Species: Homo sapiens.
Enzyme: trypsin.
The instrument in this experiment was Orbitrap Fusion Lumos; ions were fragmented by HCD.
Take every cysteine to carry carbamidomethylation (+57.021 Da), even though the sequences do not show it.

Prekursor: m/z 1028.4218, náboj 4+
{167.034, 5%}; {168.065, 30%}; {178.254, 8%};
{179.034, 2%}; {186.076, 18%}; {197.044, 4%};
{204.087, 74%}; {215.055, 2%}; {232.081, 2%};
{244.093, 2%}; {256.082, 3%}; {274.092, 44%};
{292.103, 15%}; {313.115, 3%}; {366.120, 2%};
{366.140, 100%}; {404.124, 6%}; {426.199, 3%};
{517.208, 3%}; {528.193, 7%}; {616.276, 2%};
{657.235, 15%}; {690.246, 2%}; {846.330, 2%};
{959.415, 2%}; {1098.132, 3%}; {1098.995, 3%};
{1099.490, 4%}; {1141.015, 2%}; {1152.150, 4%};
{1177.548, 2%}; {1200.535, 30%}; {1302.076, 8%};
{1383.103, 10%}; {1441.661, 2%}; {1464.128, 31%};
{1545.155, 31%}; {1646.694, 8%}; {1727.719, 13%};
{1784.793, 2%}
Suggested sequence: DQCIVDDITYNVN[Glycan:HexNAc4Hex5NeuAc1]DTFHK, 90%
PTMs: an N-glycan of composition HexNAc4Hex5NeuAc1 on N13
Chemical formula: C167H260N30O87S
Monoisotopic mass: 4109.6564 Da
Error: +0.4 ppm
Cleavages seen: 6 of 17
Ion assignments: 168.065 (HexNAc-2H2O oxonium); 186.076 (HexNAc-H2O oxonium); 204.087 (HexNAc oxonium); 244.093 (b2); 274.092 (NeuAc-H2O oxonium); 292.103 (NeuAc oxonium); 366.140 (HexHexNAc oxonium); 404.124 (b3); 517.208 (b4); 528.193 (Hex2HexNAc oxonium); 616.276 (b5); 657.235 (HexHexNAcNeuAc oxonium); 846.330 (b7); 959.415 (b8); 1098.995 (Y0 2+); 1099.490 (Y0 2+ 13C); 1200.535 (Y1 2+); 1302.076 (Y2 2+); 1383.103 (Y3 2+); 1464.128 (Y4 2+); 1545.155 (Y5 2+)